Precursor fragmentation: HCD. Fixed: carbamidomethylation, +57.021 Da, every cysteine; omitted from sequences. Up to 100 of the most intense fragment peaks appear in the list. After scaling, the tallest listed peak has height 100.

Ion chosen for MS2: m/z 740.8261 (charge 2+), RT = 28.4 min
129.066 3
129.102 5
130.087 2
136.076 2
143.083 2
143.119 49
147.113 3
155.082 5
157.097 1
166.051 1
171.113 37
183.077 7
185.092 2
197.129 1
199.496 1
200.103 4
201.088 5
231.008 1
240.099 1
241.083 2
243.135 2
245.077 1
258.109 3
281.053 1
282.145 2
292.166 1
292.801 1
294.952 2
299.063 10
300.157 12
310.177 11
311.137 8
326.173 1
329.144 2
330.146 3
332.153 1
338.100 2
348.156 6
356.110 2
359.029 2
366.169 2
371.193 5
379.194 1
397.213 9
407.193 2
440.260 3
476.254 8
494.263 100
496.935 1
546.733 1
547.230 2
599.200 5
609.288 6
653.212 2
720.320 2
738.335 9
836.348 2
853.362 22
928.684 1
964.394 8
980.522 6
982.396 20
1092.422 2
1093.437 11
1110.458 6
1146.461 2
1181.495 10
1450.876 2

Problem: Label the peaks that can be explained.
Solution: 147.113 y1 +K, 310.177 y2 +Y, 397.213 y3 +S, 494.263 y4 +P, 609.288 y5 +D, 738.335 y6 +E, 853.362 y7 +D, 982.396 y8 +E, 1110.458 y9 +Q, 1181.495 y10 +A, 171.113 b2 +GL, 300.157 b3 +E, 371.193 b4 +A, 129.102 y1-H2O, 130.087 y1-NH3, 292.166 y2-H2O, 379.194 y3-H2O, 476.254 y4-H2O, 720.320 y6-H2O, 964.394 y8-H2O, 1093.437 y9-NH3, 546.733 y9-H2O(2+), 547.230 y9-NH3(2+), 282.145 b3-H2O, 143.119 a2, 157.097 int. PS-CO, 183.077 int. EA-H2O, 185.092 int. PS, 200.103 int. AQ, 201.088 int. EA, 240.099 int. QE-H2O, 243.135 int. LE, 245.077 int. ED, 258.109 int. QE, 311.137 int. EAQ-H2O, 329.144 int. EAQ, 330.146 int. PSY-H2O, 348.156 int. PSY, 136.076 imm(Y)

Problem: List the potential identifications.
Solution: GLEAQEDEDPSYK
Probability correct: 99%

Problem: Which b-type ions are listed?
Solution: b2, b3 and b4.

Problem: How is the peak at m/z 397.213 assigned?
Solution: At m/z 397.213 the ion is y3, which denotes the last 3 residues (SYK), charge 1+.

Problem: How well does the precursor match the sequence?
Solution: m/z (calc) = 740.8255; error = +0.8 ppm.

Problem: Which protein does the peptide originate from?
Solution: Rho guanine nucleotide exchange factor 35 (ARHGEF35, A5YM69), residues 37 to 49 (not unique: other genes encoding it, 1).